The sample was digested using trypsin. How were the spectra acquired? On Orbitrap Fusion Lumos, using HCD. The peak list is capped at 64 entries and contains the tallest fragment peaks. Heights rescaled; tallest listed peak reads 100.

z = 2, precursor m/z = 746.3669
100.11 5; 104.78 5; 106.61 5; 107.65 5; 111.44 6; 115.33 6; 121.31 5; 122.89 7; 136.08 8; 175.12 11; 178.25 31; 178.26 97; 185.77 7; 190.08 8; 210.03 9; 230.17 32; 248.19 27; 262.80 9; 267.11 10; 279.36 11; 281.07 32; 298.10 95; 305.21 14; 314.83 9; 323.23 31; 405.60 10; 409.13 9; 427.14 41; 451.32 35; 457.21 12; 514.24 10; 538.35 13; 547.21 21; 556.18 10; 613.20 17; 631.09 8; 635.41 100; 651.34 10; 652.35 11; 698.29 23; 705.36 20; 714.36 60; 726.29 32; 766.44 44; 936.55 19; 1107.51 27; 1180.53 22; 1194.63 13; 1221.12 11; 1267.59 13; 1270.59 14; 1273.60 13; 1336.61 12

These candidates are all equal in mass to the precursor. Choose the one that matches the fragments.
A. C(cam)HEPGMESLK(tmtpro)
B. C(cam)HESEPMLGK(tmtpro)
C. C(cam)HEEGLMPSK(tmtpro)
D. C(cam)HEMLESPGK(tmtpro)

(C)
Matched ions (b and y): 4 for A, 4 for B, 11 for C and 4 for D.

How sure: high, 99%
Matched peaks: [(298.10, "b2"), (305.21, "cleaved tag"), (409.13, "b3-H2O"), (427.14, "b3"), (451.32, "y1"), (538.35, "y2"), (556.18, "b4"), (613.20, "b5"), (635.41, "y3"), (698.29, "a6"), (726.29, "b6"), (766.44, "y4"), (936.55, "y6"), (1194.63, "y8")]